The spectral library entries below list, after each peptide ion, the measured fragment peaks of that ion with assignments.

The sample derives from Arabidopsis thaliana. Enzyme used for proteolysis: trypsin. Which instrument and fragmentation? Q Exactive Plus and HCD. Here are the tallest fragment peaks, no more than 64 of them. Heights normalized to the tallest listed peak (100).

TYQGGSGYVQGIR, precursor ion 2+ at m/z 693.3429
101.071 41 (Q immonium);
110.072 5;
110.391 5;
120.081 4;
129.102 11;
130.086 3;
136.076 22 (Y immonium);
147.113 6;
168.077 3;
169.061 3;
175.119 17 (y(1));
181.097 3;
186.088 10 (internal QG);
193.097 4;
199.181 4;
221.128 4;
226.082 3;
227.175 3;
237.123 100 (a(2));
243.109 7 (internal QGG);
249.124 3;
261.155 5;
265.118 21 (b(2));
282.145 4;
285.122 3;
292.130 9 (internal YQ);
298.150 9;
331.220 6;
345.225 14 (y(3));
352.124 6;
370.135 4;
374.148 3;
375.202 9;
377.145 3;
393.176 6 (b(3));
456.255 4 (y(4)-NH3);
473.283 19 (y(4));
486.232 5;
505.204 5;
533.202 5;
552.283 48 (y(11)-H2O++);
561.291 6 (y(11)++);
572.353 17 (y(5));
632.273 3;
649.302 3;
652.814 6;
666.319 8;
684.334 7 (parent-H2O++);
735.417 9 (y(6));
765.406 3;
779.403 4;
792.436 20 (y(7));
795.854 22;
852.393 12;
853.423 6;
855.465 5;
879.468 15 (y(8));
936.488 25 (y(9));
946.429 4;
993.511 98 (y(10));
993.723 3;
1103.552 6 (y(11)-H2O);
1104.548 16 (y(11)-NH3);
1121.571 39 (y(11))
Confidence in the match: firm